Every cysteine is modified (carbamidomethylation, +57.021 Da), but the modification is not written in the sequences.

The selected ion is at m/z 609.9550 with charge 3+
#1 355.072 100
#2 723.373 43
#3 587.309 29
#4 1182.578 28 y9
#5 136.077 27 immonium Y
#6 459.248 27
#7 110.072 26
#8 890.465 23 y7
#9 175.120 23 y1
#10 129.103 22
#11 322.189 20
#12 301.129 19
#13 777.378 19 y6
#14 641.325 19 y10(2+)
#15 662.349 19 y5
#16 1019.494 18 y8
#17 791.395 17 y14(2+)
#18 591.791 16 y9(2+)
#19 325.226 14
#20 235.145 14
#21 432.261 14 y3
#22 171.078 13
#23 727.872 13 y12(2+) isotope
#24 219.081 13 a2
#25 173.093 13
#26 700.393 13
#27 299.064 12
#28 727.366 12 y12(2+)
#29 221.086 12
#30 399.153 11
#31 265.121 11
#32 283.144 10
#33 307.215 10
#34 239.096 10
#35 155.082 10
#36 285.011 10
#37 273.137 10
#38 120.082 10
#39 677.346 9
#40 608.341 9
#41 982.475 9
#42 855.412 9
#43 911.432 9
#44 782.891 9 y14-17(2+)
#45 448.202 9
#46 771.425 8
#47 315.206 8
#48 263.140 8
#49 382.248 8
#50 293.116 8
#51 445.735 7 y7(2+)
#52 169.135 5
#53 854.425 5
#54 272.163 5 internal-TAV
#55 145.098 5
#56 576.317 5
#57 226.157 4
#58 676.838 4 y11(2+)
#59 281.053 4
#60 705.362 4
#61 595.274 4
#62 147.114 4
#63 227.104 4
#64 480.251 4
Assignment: DMGATAVYELDTEKER
Reliability: 0.99
Chemical formula: C76H122N20O30S | Theoretical neutral mass: 1826.8356 Da | Error: +4.1 ppm | Matched intensity: 32% | Cleavages seen: 11 of 15 | From protein: E3 ubiquitin-protein ligase RNF113A (RNF113A, O15541) | Location: 113-128 | Species: Homo sapiens | Precursor neutral mass: 1826.843 Da | Order taken from the database: D1-M2, G3-A4, T12-E13, K14-E15

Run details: Sample organism: Homo sapiens. Method used for fragmentation: HCD.